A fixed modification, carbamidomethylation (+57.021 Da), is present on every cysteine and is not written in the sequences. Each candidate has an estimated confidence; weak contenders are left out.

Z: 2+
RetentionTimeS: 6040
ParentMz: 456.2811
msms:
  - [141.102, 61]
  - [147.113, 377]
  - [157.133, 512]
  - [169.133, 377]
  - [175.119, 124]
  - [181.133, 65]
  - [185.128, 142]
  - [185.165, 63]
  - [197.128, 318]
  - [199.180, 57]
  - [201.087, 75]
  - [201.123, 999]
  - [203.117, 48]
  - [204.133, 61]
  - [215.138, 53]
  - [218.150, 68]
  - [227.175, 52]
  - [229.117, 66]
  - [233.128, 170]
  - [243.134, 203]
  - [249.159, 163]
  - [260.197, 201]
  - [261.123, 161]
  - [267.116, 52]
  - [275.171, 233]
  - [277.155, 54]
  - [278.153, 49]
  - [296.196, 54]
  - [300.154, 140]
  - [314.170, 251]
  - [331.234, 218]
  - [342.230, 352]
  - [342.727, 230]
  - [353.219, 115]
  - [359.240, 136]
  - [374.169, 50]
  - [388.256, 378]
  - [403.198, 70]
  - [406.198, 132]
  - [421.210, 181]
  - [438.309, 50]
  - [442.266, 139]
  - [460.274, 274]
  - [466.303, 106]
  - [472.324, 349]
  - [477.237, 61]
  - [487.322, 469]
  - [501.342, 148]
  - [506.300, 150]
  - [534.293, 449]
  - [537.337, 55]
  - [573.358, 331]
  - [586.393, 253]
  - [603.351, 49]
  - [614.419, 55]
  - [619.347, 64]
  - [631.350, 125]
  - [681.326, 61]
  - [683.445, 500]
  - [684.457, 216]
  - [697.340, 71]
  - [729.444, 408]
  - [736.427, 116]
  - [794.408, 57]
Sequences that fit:
1) DIPVVGLAK (99%)
Precursor error: -1.2 ppm
Matched intensity: 36%
Cleavages seen: 7 of 8
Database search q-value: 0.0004
Taxon: Bdellovibrio bacteriovorus
Measured neutral mass: 910.548 Da
Ion assignments: 147.11 y1; 218.15 y2; 331.23 y3; 388.26 y4; 487.32 y5; 586.39 y6; 683.45 y7; 342.23 y7²⁺; 229.12 b2; 506.30 b5-H2O; 201.12 a2; 296.20 PVV internal; 353.22 PVVG internal; 466.30 PVVGL internal; 537.34 PVVGLA internal

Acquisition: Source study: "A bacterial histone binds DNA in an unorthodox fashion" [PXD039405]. The sample: organism: Bdellovibrio bacteriovorus; material: cells; extract: whole cell extract; method: Q Exactive, HCD, 120 min gradient. Proteins were proteolysed with trypsin. These are HCD spectra.